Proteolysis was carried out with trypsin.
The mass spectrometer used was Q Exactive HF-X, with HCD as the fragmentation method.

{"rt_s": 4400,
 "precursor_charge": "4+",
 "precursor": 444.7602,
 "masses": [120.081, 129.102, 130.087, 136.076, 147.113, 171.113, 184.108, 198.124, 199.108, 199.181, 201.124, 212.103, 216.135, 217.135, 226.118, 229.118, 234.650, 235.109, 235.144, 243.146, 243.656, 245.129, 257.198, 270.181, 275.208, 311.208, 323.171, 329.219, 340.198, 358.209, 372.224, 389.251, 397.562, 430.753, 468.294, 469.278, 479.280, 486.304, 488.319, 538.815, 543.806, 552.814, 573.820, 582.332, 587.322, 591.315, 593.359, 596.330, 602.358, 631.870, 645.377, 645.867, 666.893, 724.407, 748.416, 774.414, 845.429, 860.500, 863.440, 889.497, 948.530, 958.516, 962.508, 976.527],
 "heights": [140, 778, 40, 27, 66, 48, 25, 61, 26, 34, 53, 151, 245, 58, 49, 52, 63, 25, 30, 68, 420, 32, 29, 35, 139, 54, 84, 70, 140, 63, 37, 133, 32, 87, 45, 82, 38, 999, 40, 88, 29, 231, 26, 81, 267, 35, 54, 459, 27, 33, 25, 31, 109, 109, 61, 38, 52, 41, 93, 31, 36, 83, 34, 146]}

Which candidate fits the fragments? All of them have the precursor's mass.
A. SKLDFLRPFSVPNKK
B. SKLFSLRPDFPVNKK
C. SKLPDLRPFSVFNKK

Option A: SKLDFLRPFSVPNKK.

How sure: high
What each peak is: {"y1": 147.11, "y2": 275.21, "y3": 389.25, "y4": 486.30, "y4++": 243.66, "y10++": 593.36, "y11++": 666.89, "y12++": 724.41, "b2": 216.14, "b3": 329.22, "b5": 591.32, "b7": 860.50, "b7++": 430.75, "b8++": 479.28, "b9++": 552.81, "b10++": 596.33, "b11++": 645.87, "y1-H2O": 129.10, "y1-NH3": 130.09, "y2-H2O": 257.20, "y3-NH3": 372.22, "y4-H2O": 468.29, "y4-NH3": 469.28, "y4-NH3++": 235.14, "b2-H2O": 198.12, "b2-NH3": 199.11, "b3-H2O": 311.21, "b9-H2O++": 543.81, "b10-H2O++": 587.32, "int. PN-CO": 184.11, "int. LD-CO": 201.12, "int. PN": 212.10, "int. PF-CO": 217.14, "int. LD": 229.12, "int. FS": 235.11, "int. NK": 243.15, "int. PF": 245.13, "int. PNK": 340.20, "imm F": 120.08}